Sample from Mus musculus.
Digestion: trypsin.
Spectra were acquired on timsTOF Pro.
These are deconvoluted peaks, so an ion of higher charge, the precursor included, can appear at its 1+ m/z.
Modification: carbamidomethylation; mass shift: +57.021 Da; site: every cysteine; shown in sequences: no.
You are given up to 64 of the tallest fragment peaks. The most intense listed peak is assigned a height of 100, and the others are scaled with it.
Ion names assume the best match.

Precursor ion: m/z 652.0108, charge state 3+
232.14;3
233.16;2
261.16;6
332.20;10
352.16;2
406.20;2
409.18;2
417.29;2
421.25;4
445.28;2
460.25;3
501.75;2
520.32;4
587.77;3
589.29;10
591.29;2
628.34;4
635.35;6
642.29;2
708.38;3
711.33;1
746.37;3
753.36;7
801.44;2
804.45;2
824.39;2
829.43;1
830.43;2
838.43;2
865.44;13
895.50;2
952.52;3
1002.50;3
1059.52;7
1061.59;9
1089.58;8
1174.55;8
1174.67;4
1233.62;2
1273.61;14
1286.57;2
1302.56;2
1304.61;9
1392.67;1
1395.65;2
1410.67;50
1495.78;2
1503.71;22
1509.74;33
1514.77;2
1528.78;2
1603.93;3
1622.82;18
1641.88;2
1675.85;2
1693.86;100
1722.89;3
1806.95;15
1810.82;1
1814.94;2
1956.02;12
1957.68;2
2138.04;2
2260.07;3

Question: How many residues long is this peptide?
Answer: Its length is 17 residues.

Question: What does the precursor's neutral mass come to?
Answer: 1953.011 Da, which is the difference m/z − 1.00728 multiplied by 3.

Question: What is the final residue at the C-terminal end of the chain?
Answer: Arginine, symbol R.

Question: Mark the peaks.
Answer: 1693.86 is y15+ | 1410.67 is y12+ | 1509.74 is y13+ | 1622.82 is y14+ | 1806.95 is y16+ | 1273.61 is y11+ | 865.44 is y7+ | 332.20 is b3+ | 589.29 is y5+ | 1061.59 is a10+ | 1089.58 is b10+ | 1174.55 is y10+ | 1059.52 is y9+ | 261.16 is b2+ | 421.25 is internal-ALVH | 1722.89 is b15+ | 460.25 is y4+ | 232.14 is y2+ | 587.77 is y10++ | 1002.50 is y8+ | 746.37 is y13-H2O++ | 952.52 is b9+ | 233.16 is a2+ | 895.50 is b8+ | 352.16 is internal-HVD | 838.43 is y15-H2O++ | 1675.85 is y15-H2O+ | 501.75 is y8++ | 406.20 is internal-LYE | 409.18 is internal-HVDG | 417.29 is a4+ | 445.28 is b4+ | 1392.67 is y12-H2O+

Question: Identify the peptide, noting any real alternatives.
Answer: FIALVHVDGHLYELDGR - 0.99

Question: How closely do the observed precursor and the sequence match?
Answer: The error is -0.1 ppm relative to the theoretical m/z of 652.0109.

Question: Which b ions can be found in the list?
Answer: b2, b3, b4, b8, b9, b10 and b15.

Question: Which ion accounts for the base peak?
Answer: The peak at m/z 1693.86 is y15+: the last 15 residues (ALVHVDGHLYELDGR), charge 1+.

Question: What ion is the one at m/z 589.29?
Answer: The signal at m/z 589.29 is annotated y5+: the last 5 residues (ELDGR), charge 1+.